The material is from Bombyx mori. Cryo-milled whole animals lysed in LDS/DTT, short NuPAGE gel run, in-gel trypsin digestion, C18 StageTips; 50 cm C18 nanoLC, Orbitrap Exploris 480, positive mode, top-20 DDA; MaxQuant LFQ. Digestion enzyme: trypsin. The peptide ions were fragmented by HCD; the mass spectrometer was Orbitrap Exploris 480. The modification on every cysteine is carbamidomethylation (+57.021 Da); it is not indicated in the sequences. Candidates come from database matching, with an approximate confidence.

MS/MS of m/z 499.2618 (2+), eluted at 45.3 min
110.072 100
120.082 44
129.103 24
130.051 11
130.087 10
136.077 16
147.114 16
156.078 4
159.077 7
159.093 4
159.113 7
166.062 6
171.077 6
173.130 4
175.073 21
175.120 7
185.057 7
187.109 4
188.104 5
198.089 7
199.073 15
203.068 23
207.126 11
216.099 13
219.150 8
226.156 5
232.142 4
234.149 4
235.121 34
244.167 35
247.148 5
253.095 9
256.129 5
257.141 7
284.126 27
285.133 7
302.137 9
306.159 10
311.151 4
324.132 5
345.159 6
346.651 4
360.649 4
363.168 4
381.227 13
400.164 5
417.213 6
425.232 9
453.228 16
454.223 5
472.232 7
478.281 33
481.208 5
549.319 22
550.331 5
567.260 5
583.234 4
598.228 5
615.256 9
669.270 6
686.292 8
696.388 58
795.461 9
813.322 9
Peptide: DSVFAPHPK (confidence 99%)
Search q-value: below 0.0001
Ion assignments:
110.072	H immonium
120.082	F immonium
129.103	y(1)-H2O
130.087	y(1)-NH3
147.114	y(1)
159.113	int. SV-CO
175.073	a(2)
185.057	b(2)-H2O
187.109	int. SV
203.068	b(2)
207.126	int. PH-CO
219.150	int. VF-CO
226.156	y(2)-H2O
235.121	int. PH
244.167	y(2)
247.148	int. VF
284.126	b(3)-H2O
302.137	b(3)
306.159	int. APH
381.227	y(3)
453.228	int. FAPH
478.281	y(4)
549.319	y(5)
696.388	y(6)
795.461	y(7)